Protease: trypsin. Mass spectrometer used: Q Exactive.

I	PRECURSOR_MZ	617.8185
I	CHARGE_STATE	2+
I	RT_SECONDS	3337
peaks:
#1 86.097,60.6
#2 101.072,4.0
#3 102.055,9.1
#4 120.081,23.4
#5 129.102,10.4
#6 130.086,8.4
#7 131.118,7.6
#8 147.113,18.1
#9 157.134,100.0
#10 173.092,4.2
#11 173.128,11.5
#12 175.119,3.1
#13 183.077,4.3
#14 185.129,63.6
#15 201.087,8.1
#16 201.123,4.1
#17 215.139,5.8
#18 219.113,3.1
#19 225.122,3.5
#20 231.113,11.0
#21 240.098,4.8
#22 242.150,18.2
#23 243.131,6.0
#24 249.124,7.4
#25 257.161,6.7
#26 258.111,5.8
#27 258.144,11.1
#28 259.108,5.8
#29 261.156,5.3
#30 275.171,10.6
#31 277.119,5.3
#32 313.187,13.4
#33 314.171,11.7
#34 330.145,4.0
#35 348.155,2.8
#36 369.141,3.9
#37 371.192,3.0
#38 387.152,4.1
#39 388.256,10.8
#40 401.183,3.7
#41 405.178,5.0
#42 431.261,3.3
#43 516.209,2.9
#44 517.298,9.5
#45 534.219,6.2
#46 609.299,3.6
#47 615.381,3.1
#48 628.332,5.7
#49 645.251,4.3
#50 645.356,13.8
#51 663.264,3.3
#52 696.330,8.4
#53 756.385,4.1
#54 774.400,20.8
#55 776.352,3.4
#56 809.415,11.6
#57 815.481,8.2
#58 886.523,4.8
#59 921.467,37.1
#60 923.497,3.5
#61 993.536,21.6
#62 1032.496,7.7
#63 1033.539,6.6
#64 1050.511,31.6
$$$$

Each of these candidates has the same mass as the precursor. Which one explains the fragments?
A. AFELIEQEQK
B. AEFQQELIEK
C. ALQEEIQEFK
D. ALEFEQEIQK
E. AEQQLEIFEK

D, that is, ALEFEQEIQK. b and y ion matches: 5 for A, 3 for B, 4 for C, 10 for D and 2 for E.

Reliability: secure
Annotated peaks: 157.134 (a2), 185.129 (b2), 86.097 (imm(L/I)), 921.467 (y7), 1050.511 (y8), 120.081 (imm(F)), 774.400 (y6), 242.150 (IQ internal), 147.113 (y1), 645.356 (y5), 314.171 (b3), 258.144 (y2-NH3), 388.256 (y3), 275.171 (y2), 129.102 (y1-H2O), 517.298 (y4), 102.055 (imm(E)), 130.086 (y1-NH3), 1032.496 (y8-H2O), 249.124 (EF-CO internal), 257.161 (y2-H2O), 534.219 (EFEQ internal), 259.108 (EF-H2O internal), 628.332 (y5-NH3), 277.119 (EF internal), 405.178 (FEQ internal), 756.385 (y6-H2O), 387.152 (EQE internal), 101.072 (imm(Q)), 369.141 (EQE-H2O internal), 371.192 (QEI internal)